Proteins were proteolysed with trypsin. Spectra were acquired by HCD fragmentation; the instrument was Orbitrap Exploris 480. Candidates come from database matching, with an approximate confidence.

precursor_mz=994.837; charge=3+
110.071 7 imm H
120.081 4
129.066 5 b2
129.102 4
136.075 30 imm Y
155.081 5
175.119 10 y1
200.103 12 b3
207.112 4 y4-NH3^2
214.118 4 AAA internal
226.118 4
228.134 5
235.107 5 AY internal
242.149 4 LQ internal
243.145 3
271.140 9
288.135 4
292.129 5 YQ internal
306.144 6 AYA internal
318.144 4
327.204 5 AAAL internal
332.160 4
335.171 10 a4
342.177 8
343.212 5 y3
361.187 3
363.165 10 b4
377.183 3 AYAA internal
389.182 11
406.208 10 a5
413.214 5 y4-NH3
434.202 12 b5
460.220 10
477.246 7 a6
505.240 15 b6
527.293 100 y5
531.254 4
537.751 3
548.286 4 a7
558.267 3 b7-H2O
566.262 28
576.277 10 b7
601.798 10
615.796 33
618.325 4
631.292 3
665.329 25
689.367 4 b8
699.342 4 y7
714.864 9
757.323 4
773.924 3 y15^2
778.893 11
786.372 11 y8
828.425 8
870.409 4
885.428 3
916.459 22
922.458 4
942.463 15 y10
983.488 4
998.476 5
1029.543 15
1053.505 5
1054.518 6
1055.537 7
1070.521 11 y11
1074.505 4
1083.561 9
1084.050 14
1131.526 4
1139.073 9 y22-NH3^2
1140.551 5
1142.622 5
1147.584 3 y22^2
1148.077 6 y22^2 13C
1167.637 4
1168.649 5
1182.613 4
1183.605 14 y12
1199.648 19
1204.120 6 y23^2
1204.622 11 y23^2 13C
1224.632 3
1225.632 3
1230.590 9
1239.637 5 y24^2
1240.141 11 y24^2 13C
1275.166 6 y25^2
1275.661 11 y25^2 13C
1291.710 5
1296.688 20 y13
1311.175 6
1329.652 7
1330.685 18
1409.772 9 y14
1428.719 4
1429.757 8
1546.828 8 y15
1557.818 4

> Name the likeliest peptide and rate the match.
AGAYAAALQGYQDGVHILLQGVSGDPSPAR (99%)

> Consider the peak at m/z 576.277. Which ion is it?
Ion: b7. m/z: 576.277. Corresponds to the first 7 residues (AGAYAAA), charge 1+.